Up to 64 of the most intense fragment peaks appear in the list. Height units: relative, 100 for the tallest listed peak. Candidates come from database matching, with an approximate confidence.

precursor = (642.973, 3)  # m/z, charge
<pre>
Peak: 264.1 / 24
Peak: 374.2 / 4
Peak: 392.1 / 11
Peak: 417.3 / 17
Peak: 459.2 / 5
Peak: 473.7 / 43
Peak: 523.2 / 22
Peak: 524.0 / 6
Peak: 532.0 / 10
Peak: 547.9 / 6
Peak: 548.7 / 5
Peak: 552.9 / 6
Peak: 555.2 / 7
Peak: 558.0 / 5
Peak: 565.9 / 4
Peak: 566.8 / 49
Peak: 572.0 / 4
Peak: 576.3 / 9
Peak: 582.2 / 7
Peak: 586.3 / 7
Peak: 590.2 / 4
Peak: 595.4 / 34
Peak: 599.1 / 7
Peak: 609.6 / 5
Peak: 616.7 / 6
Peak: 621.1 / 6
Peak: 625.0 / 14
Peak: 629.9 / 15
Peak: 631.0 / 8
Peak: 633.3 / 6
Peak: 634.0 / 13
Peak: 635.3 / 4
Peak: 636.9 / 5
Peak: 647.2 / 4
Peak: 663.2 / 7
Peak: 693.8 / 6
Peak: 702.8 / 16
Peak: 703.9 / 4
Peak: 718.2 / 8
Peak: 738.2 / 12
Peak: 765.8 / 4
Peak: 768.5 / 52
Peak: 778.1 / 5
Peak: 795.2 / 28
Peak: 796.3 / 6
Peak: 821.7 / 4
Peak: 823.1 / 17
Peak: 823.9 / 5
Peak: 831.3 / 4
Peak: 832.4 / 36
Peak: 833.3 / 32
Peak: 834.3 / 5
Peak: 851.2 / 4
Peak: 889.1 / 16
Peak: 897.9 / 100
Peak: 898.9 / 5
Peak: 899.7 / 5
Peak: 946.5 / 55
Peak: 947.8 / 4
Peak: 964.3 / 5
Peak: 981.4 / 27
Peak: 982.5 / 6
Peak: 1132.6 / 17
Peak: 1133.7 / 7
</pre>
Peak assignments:
264.1 y2 +MN
392.1 y3 +Q
523.2 y4 +M
738.2 y6 +SQ
795.2 y7 +G
981.4 y8 +W
576.3 b4
417.3 b6²⁺ +AW
946.5 b7 +L
473.7 b7²⁺
1132.6 b8 +W
566.8 b8²⁺
595.4 b9²⁺ +G
702.8 b11²⁺ +SQ
768.5 b12²⁺ +M
832.4 b13²⁺ +Q
897.9 b14²⁺ +M
374.2 y3-H2O
633.3 y5-H2O
964.3 y8-NH3
586.3 b9-H2O²⁺
629.9 b10-H2O²⁺
693.8 b11-H2O²⁺
889.1 b14-H2O²⁺
524.0 y4+i
796.3 y7+i
982.5 y8+i
1133.7 b8+i
Matches:
1) (+229.16)-TGTSAWLWGSQMQMN (prob. 99%)
Mods: a TMT 6/10/11-plex tag on the N-terminus | Calculated mass: 1925.8967 Da | Backbone bonds with an ion: 9 of 14 | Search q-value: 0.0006 | Protein match: Uncharacterized protein (PAPYR_4271, A0ABQ8US37) | Position in protein: 99-113 | Measured neutral mass: 1925.897 Da | Peptide ends: one end was not made by the enzyme | Order taken from the database: T1-S4, A5-W6, S10-Q11

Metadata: Species: Paratrimastix pyriformis. Sample details: material: cells; tmt channels: differential centrifugation subcellular fractions (LOPIT). Proteolysis was carried out with trypsin. Run on Orbitrap Fusion, fragmented with CID. Expect fragment mass errors of up to 0.5 m/z.